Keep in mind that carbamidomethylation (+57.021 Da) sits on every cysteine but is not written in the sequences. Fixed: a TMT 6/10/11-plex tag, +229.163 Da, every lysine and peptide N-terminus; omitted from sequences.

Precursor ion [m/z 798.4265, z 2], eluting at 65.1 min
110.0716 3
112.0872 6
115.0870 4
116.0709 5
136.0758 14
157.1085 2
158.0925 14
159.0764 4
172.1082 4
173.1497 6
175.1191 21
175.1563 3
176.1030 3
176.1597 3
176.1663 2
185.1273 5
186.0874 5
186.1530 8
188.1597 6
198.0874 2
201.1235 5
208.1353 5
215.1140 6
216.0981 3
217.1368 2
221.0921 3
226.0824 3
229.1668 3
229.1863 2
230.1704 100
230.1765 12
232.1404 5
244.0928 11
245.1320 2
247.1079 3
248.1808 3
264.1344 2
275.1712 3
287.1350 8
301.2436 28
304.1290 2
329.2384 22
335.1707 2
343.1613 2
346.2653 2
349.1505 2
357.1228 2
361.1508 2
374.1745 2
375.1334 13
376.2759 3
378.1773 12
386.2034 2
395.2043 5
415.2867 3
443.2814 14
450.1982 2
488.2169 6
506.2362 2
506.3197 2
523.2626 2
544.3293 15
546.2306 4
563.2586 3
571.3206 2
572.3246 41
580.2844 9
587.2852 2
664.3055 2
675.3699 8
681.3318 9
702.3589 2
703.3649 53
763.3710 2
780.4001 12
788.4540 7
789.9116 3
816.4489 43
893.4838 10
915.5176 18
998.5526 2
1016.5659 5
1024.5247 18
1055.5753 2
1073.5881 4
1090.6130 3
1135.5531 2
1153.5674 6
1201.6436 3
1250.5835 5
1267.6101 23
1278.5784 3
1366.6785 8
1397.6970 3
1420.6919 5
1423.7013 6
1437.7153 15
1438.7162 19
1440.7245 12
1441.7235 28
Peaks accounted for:
| m/z | ion |
|---|---|
| 230.1704 | tag ion |
| 703.3649 | b4 |
| 816.4489 | b5 |
| 572.3246 | b3 |
| 301.2436 | a1 |
| 1267.6101 | y11 |
| 329.2384 | b1 |
| 175.1191 | y1 |
| 915.5176 | b6 |
| 1024.5247 | y9 |
| 544.3293 | a3 |
| 158.0925 | y1-NH3 |
| 443.2814 | b2 |
| 136.0758 | immonium Y |
| 375.1334 | int(NEM) |
| 378.1773 | y3-NH3 |
| 780.4001 | y7 |
| 244.0928 | int(NE) |
| 893.4838 | y8 |
| 681.3318 | y6 |
| 580.2844 | y5 |
| 675.3699 | a4 |
| 287.1350 | int(TGQ) |
| 788.4540 | a5 |
| 215.1140 | y2-NH3 |
| 1153.5674 | y10 |
| 488.2169 | int(NEMI) |
| 112.0872 | immonium R-NH3 |
| 186.0874 | int(GQ) |
| 395.2043 | y3 |
| 232.1404 | y2 |
| 1250.5835 | y11-NH3 |
| 201.1235 | int(VT) |
| 1016.5659 | b7 |
| 159.0764 | int(TG) |
| 1073.5881 | b8 |
| 789.9116 | p-NH3++ |
| 221.0921 | int(YG) |
| 415.2867 | a2 |
| 1201.6436 | b9 |
| 216.0981 | int(NE-CO) |
| 563.2586 | y5-NH3 |
| 226.0824 | int(NE-H2O) |
| 357.1228 | int(NEM-H2O) |
| 998.5526 | b7-H2O |
| 506.2362 | y4-NH3 |
| 1055.5753 | b8-H2O |
| 386.2034 | int(VTGQ) |
| 349.1505 | int(GQY) |
| 664.3055 | y6-NH3 |
| 523.2626 | y4 |
| 245.1320 | int(MI) |
| 217.1368 | int(MI-CO) |
| 763.3710 | y7-NH3 |
| 157.1085 | y1-H2O |
| 1135.5531 | y10-H2O |
| 450.1982 | int(TGQY) |
| 374.1745 | int(EMI) |
Candidate: VNEMIVTGQYGR
Posterior probability: 99%
Other candidates: none in contention
Mods: only the fixed ones | Elemental formula: C66[13C]4H115N18[15N]O21S | Bonds covered: 11 of 11 | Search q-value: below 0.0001 | Protein: Large ribosomal subunit protein bL21m (MRPL21, Q7Z2W9) | Residues: 83-94 | Taxon: Homo sapiens | Order not fixed by the main ion series: none

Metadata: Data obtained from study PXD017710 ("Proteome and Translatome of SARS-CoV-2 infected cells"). Sample: Homo sapiens. Recorded for this sample: run type: fraction series; material: cells; fraction: 4. Digest: trypsin. MS/MS on Q Exactive HF, fragmentation by HCD.